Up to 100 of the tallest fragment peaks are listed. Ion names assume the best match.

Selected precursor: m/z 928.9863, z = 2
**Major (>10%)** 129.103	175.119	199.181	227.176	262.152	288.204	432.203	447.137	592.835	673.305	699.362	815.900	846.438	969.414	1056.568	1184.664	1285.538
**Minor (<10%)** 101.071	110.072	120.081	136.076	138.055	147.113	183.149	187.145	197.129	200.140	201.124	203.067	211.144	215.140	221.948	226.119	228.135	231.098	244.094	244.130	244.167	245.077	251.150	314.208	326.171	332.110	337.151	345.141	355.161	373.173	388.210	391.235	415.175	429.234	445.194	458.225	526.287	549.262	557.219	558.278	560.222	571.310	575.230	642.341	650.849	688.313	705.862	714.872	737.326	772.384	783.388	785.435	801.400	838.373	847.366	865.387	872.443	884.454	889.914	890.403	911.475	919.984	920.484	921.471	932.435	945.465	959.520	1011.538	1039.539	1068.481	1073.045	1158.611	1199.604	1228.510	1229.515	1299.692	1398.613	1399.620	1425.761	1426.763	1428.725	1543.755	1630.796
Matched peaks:
y1 +R: 175.119
y3 +PC[Carbamidomethyl]: 432.203
y5 +PL: 642.341
y6 +G: 699.362
y7 +F: 846.438
y8 +L: 959.520
y9 +P: 1056.568
y10 +K: 1184.664
y10++: 592.835
y11 +D: 1299.692
y12 +E: 1428.725
y12++: 714.872
y13 +D: 1543.755
y13++: 772.384
y14 +S: 1630.796
y14++: 815.900
y15++ +L: 872.443
b2 +IL: 227.176
b3 +S: 314.208
b4 +D: 429.234
b5 +E: 558.278
b6 +D: 673.305
b7 +K: 801.400
b9 +PL: 1011.538
b10 +F: 1158.611
b13 +GPL: 1425.761
y3-NH3: 415.175
y9-NH3: 1039.539
y12-H2O++: 705.862
b7-H2O: 783.388
a2: 199.181
precursor-H2O++: 919.984
internal PL-CO: 183.149
internal LS: 201.124
internal SD: 203.067
internal PL: 211.144
internal DK: 244.130
internal DE: 245.077
internal SDE: 332.110
internal EDK-H2O: 355.161
internal EDK: 373.173
internal LSDE: 445.194
internal SDED: 447.137
immonium F: 120.081
precursor-H2O++ 13C: 920.484
b13 13C: 1426.763
Proposed sequence: ILSDEDKPLFGPLPC[Carbamidomethyl]R
Reliability: 99%
PTMs: carbamidomethylation on C15
Elemental formula: C83H133N21O25S
Calculated mass: 1855.9502 Da
Precursor mass error: +4.2 ppm
Cleavages seen: 13 of 15
Neutral mass: 1855.958 Da

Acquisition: Derived from Homo sapiens. Sample details: material: bladder tissue; method: LC-MS/MS, Q Exactive HF. Protease for the digest: trypsin. These are HCD spectra.